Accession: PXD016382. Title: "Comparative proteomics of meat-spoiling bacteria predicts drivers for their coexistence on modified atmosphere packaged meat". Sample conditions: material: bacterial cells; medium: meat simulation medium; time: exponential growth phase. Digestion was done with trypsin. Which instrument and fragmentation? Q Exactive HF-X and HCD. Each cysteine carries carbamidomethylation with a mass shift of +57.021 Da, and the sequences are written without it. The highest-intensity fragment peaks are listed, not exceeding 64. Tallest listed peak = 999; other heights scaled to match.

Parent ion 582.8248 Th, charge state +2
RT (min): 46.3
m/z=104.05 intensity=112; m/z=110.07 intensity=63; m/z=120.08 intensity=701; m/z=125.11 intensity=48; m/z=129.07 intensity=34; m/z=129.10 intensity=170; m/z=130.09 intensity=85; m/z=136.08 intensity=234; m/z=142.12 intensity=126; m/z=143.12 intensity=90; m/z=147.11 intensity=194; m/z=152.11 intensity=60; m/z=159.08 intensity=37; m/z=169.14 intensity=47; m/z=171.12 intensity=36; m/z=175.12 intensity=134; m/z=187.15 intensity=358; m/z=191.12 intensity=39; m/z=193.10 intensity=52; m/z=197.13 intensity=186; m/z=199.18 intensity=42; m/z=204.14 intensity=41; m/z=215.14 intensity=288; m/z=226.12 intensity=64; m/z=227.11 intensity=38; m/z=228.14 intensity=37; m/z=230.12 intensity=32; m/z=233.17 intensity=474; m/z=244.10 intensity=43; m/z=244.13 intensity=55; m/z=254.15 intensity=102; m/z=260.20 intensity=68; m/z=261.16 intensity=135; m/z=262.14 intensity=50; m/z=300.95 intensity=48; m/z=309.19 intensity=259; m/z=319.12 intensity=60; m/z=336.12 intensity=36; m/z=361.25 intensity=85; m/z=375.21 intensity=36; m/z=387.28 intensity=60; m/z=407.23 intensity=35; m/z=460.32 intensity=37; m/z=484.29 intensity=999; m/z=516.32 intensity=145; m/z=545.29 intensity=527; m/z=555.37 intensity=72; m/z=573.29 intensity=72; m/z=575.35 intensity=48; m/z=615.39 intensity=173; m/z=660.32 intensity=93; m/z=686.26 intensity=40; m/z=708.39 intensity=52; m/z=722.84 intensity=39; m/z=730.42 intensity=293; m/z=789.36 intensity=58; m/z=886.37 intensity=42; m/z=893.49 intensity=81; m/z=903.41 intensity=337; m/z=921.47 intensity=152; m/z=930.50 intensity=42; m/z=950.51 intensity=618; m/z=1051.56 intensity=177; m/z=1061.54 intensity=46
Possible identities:
1. LTGYDVELVR, confident
PTMs: none; Formula: C52H85N13O17; Calculated monoisotopic mass: 1163.6186 Da; Share of listed intensity explained: 32%; Bonds covered: 8 of 9; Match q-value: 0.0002; Precursor neutral mass: 1163.635 Da; Order taken from the database: L8-V9
Annotated peaks: immonium Y 136.08; y1+ 175.12; a2+ 187.15; b2-H2O+ 197.13; b2+ 215.14; b3-H2O+ 254.15; GYD internal 336.12; y3+ 387.28; y4+ 516.32; y5+ 615.39; y6+ 730.42; y7+ 893.49; y8+ 950.51; y9+ 1051.56